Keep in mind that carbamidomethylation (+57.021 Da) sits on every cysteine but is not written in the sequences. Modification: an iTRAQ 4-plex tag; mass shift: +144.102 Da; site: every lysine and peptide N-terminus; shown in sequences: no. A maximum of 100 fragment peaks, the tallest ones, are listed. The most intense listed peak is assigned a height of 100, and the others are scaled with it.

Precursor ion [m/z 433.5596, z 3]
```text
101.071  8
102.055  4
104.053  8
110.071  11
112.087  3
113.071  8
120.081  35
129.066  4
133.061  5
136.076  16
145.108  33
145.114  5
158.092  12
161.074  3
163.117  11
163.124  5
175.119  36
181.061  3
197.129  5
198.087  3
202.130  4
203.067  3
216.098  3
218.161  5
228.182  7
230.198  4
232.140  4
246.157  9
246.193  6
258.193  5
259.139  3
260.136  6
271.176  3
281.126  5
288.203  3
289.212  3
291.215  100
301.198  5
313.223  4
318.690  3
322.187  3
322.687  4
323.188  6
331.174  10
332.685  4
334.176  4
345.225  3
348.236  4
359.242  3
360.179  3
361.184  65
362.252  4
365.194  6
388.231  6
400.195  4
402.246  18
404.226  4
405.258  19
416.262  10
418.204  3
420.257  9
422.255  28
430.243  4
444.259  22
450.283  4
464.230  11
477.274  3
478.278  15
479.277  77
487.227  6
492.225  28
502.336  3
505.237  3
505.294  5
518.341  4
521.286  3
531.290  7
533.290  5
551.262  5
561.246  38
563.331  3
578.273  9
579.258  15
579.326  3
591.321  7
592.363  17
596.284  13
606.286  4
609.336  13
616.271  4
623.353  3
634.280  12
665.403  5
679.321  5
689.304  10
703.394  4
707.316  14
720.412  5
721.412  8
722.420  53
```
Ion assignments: 291.215 y(1) +K, 422.255 y(2) +M, 479.277 y(3) +G, 592.363 y(4) +L, 404.226 y(6)(2+) +SQ, 246.157 b(1) +T, 361.184 b(2) +D, 492.225 b(3) +M, 579.258 b(4) +S, 707.316 b(5) +Q, 703.394 y(5)-NH3, 561.246 b(4)-H2O, 689.304 b(5)-H2O, 218.161 a(1), 464.230 a(3), 551.262 a(4), 679.321 a(5), 198.087 internal SQ-H2O, 216.098 internal SQ, 101.071 imm. Q, 104.053 imm. M, 145.108 tag ion
Suggested sequence: TDMSQLGMK
Estimated probability: 0.99
PTMs: only the fixed ones
Elemental formula: C48[13C]6H95N13[15N]2O17S2
Calculated monoisotopic mass: 1297.6614 Da
Explained intensity: 46%
Bonds covered: 8 of 8
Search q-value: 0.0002
Protein match: Spermidine/spermine N(1)-acetyltransferase-like protein 1 (Satl1, Q9D5N8)
Location: 91-99
Species: Mus musculus

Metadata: Source species: Mus musculus. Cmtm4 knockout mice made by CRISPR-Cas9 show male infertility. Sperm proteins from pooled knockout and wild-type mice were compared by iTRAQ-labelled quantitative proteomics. Conditions of this sample: material: sperm; itraq mix: Cmtm4 knockout and wild type. Proteins were digested with trypsin. Source instrument: Q Exactive.